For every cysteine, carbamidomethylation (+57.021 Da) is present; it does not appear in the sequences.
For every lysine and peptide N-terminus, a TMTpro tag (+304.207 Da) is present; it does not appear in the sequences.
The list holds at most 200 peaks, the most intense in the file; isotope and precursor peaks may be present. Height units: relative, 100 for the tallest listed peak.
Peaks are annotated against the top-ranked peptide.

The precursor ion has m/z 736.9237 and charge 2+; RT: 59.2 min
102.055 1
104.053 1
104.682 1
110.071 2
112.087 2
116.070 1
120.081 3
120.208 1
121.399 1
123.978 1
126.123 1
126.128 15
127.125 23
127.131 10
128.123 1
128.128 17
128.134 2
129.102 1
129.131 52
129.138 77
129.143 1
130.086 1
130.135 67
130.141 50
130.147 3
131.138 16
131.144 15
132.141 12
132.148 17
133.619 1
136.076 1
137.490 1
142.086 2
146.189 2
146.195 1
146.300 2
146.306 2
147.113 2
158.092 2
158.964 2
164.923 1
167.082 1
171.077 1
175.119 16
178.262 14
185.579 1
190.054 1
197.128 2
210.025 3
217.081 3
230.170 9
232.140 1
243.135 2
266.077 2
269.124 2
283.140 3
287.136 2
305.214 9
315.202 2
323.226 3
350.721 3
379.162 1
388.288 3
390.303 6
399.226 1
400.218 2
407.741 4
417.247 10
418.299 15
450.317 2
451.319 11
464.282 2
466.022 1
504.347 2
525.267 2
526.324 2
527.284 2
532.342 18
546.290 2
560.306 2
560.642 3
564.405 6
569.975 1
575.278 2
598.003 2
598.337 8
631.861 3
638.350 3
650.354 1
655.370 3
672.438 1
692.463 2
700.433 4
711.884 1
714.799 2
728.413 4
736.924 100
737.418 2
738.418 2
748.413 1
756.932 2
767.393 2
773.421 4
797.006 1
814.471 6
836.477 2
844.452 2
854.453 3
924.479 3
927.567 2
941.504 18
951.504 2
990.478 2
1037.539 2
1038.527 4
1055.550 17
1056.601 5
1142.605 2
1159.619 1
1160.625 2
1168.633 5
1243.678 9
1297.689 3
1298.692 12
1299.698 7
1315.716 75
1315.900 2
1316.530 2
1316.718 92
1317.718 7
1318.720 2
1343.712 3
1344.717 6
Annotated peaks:
175.12,y1+
417.25,y3+
546.29,y4+
773.42,y6+
844.45,y7+
941.50,y8+
1055.55,y9+
418.30,b1+
532.34,b2+
700.43,b4+
814.47,b5+
927.57,b6+
1056.60,b7+
158.09,y1-NH3+
287.14,y2-NH3+
400.22,y3-NH3+
924.48,y8-NH3+
1037.54,y9-H2O+
1038.53,y9-NH3+
390.30,a1+
504.35,a2+
672.44,a4+
728.41,p-NH3++
736.92,p++
283.14,internal NPA
525.27,internal PANLE
638.35,internal PANLEL
102.06,immonium E
112.09,immonium R-NH3
305.21,cleaved tag
126.12,reporter ion
126.13,reporter ion
127.13,reporter ion
127.13,reporter ion
128.12,reporter ion
128.13,reporter ion
128.13,reporter ion
129.13,reporter ion
129.14,reporter ion
129.14,reporter ion
130.14,reporter ion
130.14,reporter ion
130.15,reporter ion
131.14,reporter ion
131.14,reporter ion
132.14,reporter ion
132.15,reporter ion
Candidate: LNPANLELER, 99%
PTMs: only the fixed ones; Mass error: +0.6 ppm; Explained intensity: 62%; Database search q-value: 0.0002; Order not fixed by the main ion series: L8-E9

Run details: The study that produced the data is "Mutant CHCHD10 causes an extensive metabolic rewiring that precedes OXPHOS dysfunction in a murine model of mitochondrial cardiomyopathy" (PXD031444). The material is from Mus musculus. Sample conditions: material: heart. Protease used: trypsin. Acquisition details: instrument Orbitrap Fusion Lumos, fragmentation HCD.